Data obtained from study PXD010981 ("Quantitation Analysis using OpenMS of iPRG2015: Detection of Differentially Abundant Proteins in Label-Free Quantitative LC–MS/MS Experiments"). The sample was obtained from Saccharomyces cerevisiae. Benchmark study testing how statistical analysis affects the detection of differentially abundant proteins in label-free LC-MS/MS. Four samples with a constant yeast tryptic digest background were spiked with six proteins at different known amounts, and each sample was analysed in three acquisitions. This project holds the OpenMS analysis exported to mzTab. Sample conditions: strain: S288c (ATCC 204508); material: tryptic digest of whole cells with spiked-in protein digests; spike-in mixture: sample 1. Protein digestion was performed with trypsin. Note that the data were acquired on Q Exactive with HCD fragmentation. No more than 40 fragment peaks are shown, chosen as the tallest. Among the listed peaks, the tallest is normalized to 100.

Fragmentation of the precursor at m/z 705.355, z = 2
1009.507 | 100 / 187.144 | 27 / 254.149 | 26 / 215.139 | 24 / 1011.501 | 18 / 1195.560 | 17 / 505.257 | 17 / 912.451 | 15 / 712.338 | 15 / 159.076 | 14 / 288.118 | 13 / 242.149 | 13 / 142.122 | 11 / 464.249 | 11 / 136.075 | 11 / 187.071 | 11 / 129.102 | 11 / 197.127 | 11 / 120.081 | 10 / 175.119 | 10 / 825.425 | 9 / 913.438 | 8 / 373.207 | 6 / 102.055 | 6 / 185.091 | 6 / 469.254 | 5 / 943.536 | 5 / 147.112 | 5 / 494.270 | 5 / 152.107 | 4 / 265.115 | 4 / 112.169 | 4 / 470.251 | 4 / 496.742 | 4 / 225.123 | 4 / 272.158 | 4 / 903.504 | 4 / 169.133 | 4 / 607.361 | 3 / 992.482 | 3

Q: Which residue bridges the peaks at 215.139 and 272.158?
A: Gap: 57.019 | Match: glycine (G) | Residue mass: 57.021

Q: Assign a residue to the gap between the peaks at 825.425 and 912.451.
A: gap=87.026; residue=serine (S); residue mass=87.032

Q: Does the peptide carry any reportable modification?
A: No.

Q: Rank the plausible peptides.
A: LTGEPSLNEFFR
Estimated confidence: near certain
Alternatives: -

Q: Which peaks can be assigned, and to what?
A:
| m/z | ion |
|---|---|
| 102.055 | imm E |
| 120.081 | imm F |
| 159.076 | int. TG |
| 175.119 | y1 |
| 185.091 | int. PS |
| 187.071 | int. GE |
| 187.144 | a2 |
| 197.127 | b2-H2O |
| 215.139 | b2 |
| 254.149 | b3-H2O |
| 272.158 | b3 |
| 288.118 | int. TGE |
| 469.254 | y3 |
| 496.742 | y8-NH3^2 |
| 505.257 | y8^2 |
| 712.338 | y5 |
| 825.425 | y6 |
| 912.451 | y7 |
| 992.482 | y8-NH3 |
| 1009.507 | y8 |
| 1195.560 | y10 |

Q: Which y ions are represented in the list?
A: y1, y3, y5, y6, y7, y8 and y10.

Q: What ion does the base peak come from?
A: m/z 1009.507 corresponds to y8, i.e. the last 8 residues (PSLNEFFR), charge 1+.

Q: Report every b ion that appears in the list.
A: b2 and b3.

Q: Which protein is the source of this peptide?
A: Chromatin-remodeling ATPase INO80 (INO80, P53115), residues 1131 to 1142.